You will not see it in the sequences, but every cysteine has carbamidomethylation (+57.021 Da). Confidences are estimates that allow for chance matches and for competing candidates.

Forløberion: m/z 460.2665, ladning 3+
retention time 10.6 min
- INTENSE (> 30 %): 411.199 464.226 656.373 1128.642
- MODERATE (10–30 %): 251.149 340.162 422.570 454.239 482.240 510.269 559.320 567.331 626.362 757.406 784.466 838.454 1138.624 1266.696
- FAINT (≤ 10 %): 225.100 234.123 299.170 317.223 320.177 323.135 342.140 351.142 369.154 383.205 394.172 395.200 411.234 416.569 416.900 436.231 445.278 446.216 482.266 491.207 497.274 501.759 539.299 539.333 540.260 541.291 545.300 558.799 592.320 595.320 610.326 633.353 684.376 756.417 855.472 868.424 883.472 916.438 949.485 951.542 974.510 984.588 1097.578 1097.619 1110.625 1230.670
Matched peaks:
y3 +AVK	317.223
y4 +Q	445.278
y5 +N	559.320
y6 +P	656.373
y7 +K	784.466
y9 +SI	984.588
y11 +SG	1128.642
y12++ +H	633.353
y12+++	422.570
b2 +IH	251.149
b4 +SG	395.200
b5 +S	482.240
b6 +I	595.320
y11-H2O	1110.625
b3-H2O	320.177
b5-H2O	464.226
b11-NH3++	558.799
a5	454.239
HS internal	225.100
QAV internal	299.170
PNQ internal	340.162
HSGS internal	369.154
PNQA internal	411.199
PNQAV internal	510.269
Candidate: IHSGSIKPNQAVK 0.99
Explained intensity: 58%; Protein: Large ribosomal subunit assembly factor BipA (bipA, Q578Z6); Protein positions: 224-236; Measured neutral mass: 1377.778 Da; Stretches of unproven order: S3-G4, A11-K13

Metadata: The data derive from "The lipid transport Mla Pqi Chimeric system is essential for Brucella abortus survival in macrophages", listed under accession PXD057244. The sample derives from Brucella abortus. Conditions of this sample: material: cell lysate; extract: Strep-tag affinity pull-down of MpcA (MagStrep XT beads). Digestion was done with trypsin. Spectra from timsTOF Pro.